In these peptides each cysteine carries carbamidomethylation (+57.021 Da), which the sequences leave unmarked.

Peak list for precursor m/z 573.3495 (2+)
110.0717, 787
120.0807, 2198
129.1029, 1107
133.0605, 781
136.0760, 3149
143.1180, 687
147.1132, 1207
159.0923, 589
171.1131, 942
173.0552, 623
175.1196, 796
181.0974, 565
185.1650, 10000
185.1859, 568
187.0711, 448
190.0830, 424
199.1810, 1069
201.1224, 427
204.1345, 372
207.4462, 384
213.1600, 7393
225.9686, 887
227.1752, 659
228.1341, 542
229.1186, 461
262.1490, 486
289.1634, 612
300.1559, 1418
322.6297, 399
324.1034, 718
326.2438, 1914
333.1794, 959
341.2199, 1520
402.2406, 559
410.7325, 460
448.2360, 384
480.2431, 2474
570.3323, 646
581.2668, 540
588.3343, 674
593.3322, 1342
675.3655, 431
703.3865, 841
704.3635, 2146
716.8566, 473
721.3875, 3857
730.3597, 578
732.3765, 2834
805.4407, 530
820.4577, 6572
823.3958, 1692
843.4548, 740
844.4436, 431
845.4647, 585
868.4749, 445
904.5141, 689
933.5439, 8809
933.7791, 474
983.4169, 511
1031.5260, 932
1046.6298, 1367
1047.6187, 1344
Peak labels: 185.1650 [a2]; 933.5439 [y8]; 213.1600 [b2]; 820.4577 [y7]; 721.3875 [y6]; 480.2431 [y4]; 120.0807 [F immonium]; 704.3635 [y6-NH3]; 326.2438 [b3]; 341.2199 [int LVQ]; 1046.6298 [y9]; 593.3322 [y5]; 147.1132 [y1]; 129.1029 [y1-H2O]; 199.1810 [int LL-CO]; 333.1794 [y3]; 703.3865 [y6-H2O]; 227.1752 [int LL]; 228.1341 [int VQ]; 410.7325 [y7(2+)]; 187.0711 [int GE]
Best match: VLLVQIFGEK (very high, 99%)
Calculated mass: 1144.6856 Da; Observed mass: 1144.684 Da

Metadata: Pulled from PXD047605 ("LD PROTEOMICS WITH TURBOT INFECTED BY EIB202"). The specimen is from Scophthalmus maximus. Liver homogenised in sucrose buffer, lipid droplets purified by ultracentrifugation and washing, proteins extracted; 4D label-free LC-MS/MS on Q Exactive HF. The proteins were cleaved with trypsin. MS2 spectra: HCD, acquired on Q Exactive HF.